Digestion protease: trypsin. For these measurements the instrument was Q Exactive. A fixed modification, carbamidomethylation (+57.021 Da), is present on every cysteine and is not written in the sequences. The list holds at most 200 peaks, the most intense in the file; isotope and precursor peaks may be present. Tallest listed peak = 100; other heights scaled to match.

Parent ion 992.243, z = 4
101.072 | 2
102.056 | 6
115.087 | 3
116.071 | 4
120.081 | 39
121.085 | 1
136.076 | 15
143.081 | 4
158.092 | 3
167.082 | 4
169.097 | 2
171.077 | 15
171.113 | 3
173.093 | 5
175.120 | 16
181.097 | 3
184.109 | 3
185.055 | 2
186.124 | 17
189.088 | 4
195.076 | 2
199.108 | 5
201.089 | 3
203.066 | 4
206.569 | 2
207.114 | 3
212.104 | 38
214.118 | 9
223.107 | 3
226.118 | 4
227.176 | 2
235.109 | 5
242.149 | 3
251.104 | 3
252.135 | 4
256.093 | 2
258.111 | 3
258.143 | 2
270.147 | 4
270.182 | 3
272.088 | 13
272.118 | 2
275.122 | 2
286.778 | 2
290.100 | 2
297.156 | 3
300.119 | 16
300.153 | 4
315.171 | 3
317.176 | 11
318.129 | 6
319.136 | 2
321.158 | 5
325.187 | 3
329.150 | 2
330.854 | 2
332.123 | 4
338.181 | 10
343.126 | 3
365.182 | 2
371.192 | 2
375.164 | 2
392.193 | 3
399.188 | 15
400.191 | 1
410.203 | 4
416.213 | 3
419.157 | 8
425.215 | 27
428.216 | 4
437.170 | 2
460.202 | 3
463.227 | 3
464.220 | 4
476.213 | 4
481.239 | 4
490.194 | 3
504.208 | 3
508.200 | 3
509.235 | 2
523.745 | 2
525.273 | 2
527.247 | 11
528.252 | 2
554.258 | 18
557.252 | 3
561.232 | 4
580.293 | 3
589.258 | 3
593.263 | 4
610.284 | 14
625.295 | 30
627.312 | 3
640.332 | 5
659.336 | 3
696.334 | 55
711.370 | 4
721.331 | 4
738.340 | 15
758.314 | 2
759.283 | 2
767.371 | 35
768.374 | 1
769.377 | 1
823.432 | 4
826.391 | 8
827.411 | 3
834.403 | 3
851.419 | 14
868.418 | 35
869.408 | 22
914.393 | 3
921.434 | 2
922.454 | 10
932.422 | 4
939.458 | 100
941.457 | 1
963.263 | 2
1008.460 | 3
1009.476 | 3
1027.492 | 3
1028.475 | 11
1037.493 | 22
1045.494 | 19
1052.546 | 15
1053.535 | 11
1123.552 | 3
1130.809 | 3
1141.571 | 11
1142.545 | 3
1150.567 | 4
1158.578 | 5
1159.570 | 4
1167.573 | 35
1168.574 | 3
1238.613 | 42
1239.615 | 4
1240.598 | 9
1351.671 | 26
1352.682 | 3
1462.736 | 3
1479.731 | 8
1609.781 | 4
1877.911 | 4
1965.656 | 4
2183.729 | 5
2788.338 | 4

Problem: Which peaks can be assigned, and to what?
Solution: 175.120 y1, 338.181 y2, 425.215 y3, 554.258 y4, 625.295 y5, 696.334 y6, 767.371 y7, 868.418 y8, 939.458 y9, 1052.546 y10, 1167.573 y11, 1238.613 y12, 1351.671 y13, 1479.731 y14, 189.088 b2, 318.129 b3, 504.208 b4, 561.232 b5, 932.422 b9, 1045.494 b10, 1158.578 b11, 1877.911 b18, 158.092 y1-NH3, 321.158 y2-NH3, 921.434 y9-H2O, 1462.736 y14-NH3, 171.077 b2-H2O, 300.119 b3-H2O, 758.314 b7-H2O, 759.283 b7-NH3, 914.393 b9-H2O, 1027.492 b10-H2O, 1028.475 b10-NH3, 1141.571 b11-NH3, 476.213 a4, 115.087 internal-AA-CO, 143.081 internal-AA, 171.113 internal-AV, 173.093 internal-TA, 181.097 internal-PT-H2O, 184.109 internal-PN-CO, 185.055 internal-SD-H2O, 199.108 internal-PT, 201.089 internal-AE, 203.066 internal-SD, 207.114 internal-FS-CO, 212.104 internal-PN, 214.118 internal-AAA, 223.107 internal-SY-CO, 227.176 internal-LI, 235.109 internal-FS, 242.149 internal-QL, 251.104 internal-SY, 252.135 internal-PTA-H2O, 258.111 internal-EQ, 270.147 internal-PTA, 270.182 internal-GVL, 272.088 internal-SDS-H2O, 290.100 internal-SDS, 325.187 internal-IPN, 371.192 internal-EQL, 399.188 internal-PTAE, 410.203 internal-PNPT, 428.216 internal-QLAD, 437.170 internal-FSDS, 481.239 internal-PNPTA, 527.247 internal-PTAEQ, 610.284 internal-PNPTAE, 640.332 internal-PTAEQL, 101.072 imm(Q), 102.056 imm(E), 120.081 imm(F), 136.076 imm(Y), 121.085 imm(F) isotope, 400.191 internal-PTAE isotope, 528.252 internal-PTAEQ isotope, 768.374 y7 isotope, 769.377 y7 2nd isotope, 1168.574 y11 isotope, 1239.615 y12 isotope, 1352.682 y13 isotope

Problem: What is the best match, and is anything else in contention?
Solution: STEWGTNGVLIFSDSAVIPNPTAEQLADIATAAAESYR
Match confidence: 0.99
Other possibilities: nothing close